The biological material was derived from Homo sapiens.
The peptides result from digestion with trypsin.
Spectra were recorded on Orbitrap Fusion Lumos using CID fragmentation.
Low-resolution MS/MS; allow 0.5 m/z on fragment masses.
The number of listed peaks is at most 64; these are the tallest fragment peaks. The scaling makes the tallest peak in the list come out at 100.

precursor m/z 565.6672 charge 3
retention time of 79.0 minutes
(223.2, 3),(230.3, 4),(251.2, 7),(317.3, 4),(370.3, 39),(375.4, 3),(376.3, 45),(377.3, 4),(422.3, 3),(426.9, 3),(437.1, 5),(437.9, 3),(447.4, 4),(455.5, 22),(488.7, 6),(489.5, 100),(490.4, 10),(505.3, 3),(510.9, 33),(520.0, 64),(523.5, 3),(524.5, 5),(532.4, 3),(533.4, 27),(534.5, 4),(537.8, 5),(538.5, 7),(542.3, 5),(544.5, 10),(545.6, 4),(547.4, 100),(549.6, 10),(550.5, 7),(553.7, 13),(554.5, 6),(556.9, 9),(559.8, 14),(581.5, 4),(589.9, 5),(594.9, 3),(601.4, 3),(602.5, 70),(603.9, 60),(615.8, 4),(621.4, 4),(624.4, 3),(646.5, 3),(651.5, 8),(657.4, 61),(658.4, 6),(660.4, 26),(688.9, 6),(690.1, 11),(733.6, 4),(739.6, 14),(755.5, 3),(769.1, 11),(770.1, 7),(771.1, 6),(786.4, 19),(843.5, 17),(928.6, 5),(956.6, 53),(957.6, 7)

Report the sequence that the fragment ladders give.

Precursor m/z 565.6672 at 3+ works out to 1693.980 Da neutral mass.

The y ladder begins at 19.018 (water plus a proton) and is read from the C-terminus:
y1 376.3: +357.3 = K(+229.16)
y2 489.5: +113.2 = L/I
y3 602.5: +113.0 = L/I
y4 739.6: +137.1 = H
Between the last y ion and the whole peptide (MH+): 955.4 = an unassigned stretch

b series | from N-terminus | start H+ (1.007):
b1 317.3: +316.3 = S with the terminal +229.16
b3 542.3: +225.0 = a gap that fits P + Q (order open)
b4 657.4: +115.1 = D
b5 786.4: +129.0 = E
b6 843.5: +57.1 = G
b7 956.6: +113.1 = L/I

Putting the steps together: (+229.16)-S{225.0}DEGLHLLK(+229.16). This is not a full sequence. L stands for leucine or isoleucine, which have the same mass.

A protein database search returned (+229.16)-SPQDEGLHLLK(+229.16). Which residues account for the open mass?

225.0: PQ, 225.111 by calculation
Whole peptide: calculated 1693.977 Da, measured 1693.980.

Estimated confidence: near certain, 99%
Fragment matches: {"y_1": 376.3, "y_2": 489.5, "y_3": 602.5, "y_4": 739.6, "y_4^2": 370.3, "y_5^2": 426.9, "y_6^2": 455.5, "y_7^2": 520.0, "y_10^2": 690.1, "b_1": 317.3, "b_3": 542.3, "b_4": 657.4, "b_5": 786.4, "b_6": 843.5, "b_7": 956.6, "b_8^2": 547.4, "b_9^2": 603.9, "b_10^2": 660.4, "parent-H2O^3": 559.8, "y_1+i": 377.3, "y_2+i": 490.4, "b_4+i": 658.4, "b_7+i": 957.6}